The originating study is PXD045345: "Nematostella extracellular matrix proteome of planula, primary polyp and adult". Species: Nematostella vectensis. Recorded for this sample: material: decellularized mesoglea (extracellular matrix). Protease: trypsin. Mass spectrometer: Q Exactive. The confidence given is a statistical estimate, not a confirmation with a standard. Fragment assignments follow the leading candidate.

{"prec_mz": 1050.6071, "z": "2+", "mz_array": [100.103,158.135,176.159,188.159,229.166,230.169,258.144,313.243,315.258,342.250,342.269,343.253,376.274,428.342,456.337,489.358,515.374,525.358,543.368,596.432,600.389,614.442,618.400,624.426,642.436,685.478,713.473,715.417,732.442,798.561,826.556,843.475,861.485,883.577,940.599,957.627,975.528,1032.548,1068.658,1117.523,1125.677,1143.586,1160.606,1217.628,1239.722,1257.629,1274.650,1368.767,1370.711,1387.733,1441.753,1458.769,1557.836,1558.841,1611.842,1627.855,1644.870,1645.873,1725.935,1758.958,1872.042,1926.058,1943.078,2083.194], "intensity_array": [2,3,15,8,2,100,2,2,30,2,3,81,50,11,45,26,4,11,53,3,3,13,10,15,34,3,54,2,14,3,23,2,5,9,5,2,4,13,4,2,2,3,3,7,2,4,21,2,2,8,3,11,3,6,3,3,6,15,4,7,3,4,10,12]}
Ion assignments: 376.274 = y1, 489.358 = y2, 618.400 = y3, 732.442 = y4, 861.485 = y5, 975.528 = y6, 1032.548 = y7, 1160.606 = y8, 1217.628 = y9, 1274.650 = y10, 1387.733 = y11, 1458.769 = y12, 1557.836 = y13, 1644.870 = y14, 343.253 = b1, 456.337 = b2, 543.368 = b3, 642.436 = b4, 713.473 = b5, 826.556 = b6, 883.577 = b7, 940.599 = b8, 1068.658 = b9, 1125.677 = b10, 1239.722 = b11, 1368.767 = b12, 1611.842 = b14, 600.389 = y3-H2O, 715.417 = y4-NH3, 843.475 = y5-H2O, 1143.586 = y8-NH3, 1257.629 = y10-NH3, 1370.711 = y11-NH3, 1441.753 = y12-NH3, 1627.855 = y14-NH3, 525.358 = b3-H2O, 624.426 = b4-H2O, 315.258 = a1, 428.342 = a2, 515.374 = a3, 614.442 = a4, 685.478 = a5, 798.561 = a6, 258.144 = internal SVA, 230.169 = intact tag
Best match: (+229.16)-LISVALGGQGNENELK(+229.16) (almost certain)
Mods: a TMT 6/10/11-plex tag on the N-terminus and a TMT 6/10/11-plex tag on K16; Formula: C86[13C]8H160N22[15N]2O29; Calculated mass: 2099.1992 Da; Error: +0.2 ppm; Explained intensity: 87%; Bond coverage: 15 of 15; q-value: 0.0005; Source protein: VWFA domain-containing protein (NEMVEDRAFT_v1g207953, A7S7E3); Species: Nematostella vectensis; Measured neutral mass: 2099.200 Da